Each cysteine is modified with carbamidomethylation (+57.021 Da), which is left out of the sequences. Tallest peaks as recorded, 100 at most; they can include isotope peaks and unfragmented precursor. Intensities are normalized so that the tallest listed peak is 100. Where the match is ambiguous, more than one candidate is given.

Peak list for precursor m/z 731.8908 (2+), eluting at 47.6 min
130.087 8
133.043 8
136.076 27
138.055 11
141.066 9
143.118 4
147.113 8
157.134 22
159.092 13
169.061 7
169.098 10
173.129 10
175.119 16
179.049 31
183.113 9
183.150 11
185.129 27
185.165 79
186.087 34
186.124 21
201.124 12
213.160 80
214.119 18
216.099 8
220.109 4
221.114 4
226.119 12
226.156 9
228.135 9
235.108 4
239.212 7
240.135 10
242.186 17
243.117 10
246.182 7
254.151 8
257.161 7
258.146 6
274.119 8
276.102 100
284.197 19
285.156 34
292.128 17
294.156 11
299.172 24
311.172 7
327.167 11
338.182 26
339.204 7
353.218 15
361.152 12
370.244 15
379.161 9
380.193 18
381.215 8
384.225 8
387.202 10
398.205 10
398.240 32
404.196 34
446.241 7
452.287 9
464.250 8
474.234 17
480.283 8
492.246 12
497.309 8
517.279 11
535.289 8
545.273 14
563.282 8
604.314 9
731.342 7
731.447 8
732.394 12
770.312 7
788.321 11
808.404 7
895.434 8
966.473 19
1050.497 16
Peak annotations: 179.049 is y1, 276.102 is y2, 404.196 is y3, 517.279 is y4, 604.314 is y5, 808.404 is y7, 895.434 is y8, 966.473 is y9, 213.160 is b2, 284.197 is b3, 398.240 is b4, 497.309 is b5, 381.215 is b4-NH3, 480.283 is b5-NH3, 185.165 is a2, 370.244 is a4, 216.099 is internal ASG, 240.135 is internal VAS-H2O, 258.146 is internal VAS, 274.119 is internal SGF-H2O, 285.156 is internal ANV, 292.128 is internal SGF, 299.172 is internal LAN, 379.161 is internal SGFS, 133.043 is imm C(cam)
Peptide: VLANVASGFSLKPC
Conf.: 0.99
Mods: only the fixed ones; Theoretical neutral mass: 1461.7650 Da; Matched intensity: 47%; Organism: Equus caballus; Neutral mass: 1461.767 Da; Cleavage: one end was not made by the enzyme; Order not shown by the fragments: V1-L2, G8-F9

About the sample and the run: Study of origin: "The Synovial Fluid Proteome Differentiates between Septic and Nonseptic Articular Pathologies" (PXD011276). Origin (species): Equus caballus. Sample details: material: synovial fluid; health: osteoarthritis; extract: ProteoMiner low-abundance protein enrichment, on-bead tryptic digest. Digestion enzyme: trypsin. Acquisition was done on Q Exactive.